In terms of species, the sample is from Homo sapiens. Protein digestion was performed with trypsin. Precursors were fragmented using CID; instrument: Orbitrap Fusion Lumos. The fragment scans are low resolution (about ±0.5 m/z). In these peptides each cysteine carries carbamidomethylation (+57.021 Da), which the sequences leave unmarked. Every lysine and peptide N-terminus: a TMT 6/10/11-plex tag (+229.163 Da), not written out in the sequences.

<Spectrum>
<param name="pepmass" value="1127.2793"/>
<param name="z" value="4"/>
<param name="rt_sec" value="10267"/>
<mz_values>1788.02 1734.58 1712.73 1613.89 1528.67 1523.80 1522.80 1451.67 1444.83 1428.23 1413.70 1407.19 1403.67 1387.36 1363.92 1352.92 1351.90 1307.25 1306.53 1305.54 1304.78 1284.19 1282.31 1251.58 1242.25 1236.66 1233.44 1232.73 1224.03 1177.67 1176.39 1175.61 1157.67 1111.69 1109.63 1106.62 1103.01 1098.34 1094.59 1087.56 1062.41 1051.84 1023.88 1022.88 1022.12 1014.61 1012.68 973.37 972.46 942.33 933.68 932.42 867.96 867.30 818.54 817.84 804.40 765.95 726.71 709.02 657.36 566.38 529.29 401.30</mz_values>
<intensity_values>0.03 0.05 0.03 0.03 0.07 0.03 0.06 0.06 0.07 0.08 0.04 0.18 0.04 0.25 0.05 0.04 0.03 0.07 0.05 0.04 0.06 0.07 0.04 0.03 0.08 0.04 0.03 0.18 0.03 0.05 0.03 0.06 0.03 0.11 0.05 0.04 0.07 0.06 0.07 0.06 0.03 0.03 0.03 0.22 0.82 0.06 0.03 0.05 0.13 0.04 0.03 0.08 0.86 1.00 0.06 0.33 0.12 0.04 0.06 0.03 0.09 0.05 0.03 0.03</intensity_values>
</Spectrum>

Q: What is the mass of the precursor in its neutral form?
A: 4505.088 Da, found by subtracting 1.00728 from the m/z and multiplying the difference by 4.

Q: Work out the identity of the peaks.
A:
- 867.30: b(14)++
- 1022.12: b(17)++
- 817.84: b(13)++
- 1387.36: y(23)++
- 1232.73: y(20)++
- 972.46: b(16)++
- 804.40: y(6)
- 657.36: y(5)
- 1428.23: b(24)++
- 1242.25: b(21)++
- 932.42: y(7)
- 1175.61: y(9)
- 1522.80: y(12)
- 1304.78: y(10)
- 1451.67: y(11)
- 1306.53: b(22)++
- 566.38: b(8)++
- 1177.67: b(20)++
- 1282.31: y(21)++
- 1523.80: y(12) iso1
- 1788.02: b(30)++
- 401.30: y(3)
- 529.29: y(4)

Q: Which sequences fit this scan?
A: AADDREEDGCSQAVPLVPLTEENEEAM(+15.99)ENEQFQQLLR
Confidence: 0.99

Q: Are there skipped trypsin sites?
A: n = 1; after R5.

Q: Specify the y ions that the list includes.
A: y3, y4, y5, y6, y7, y9, y10, y11, y12, y20, y21 and y23.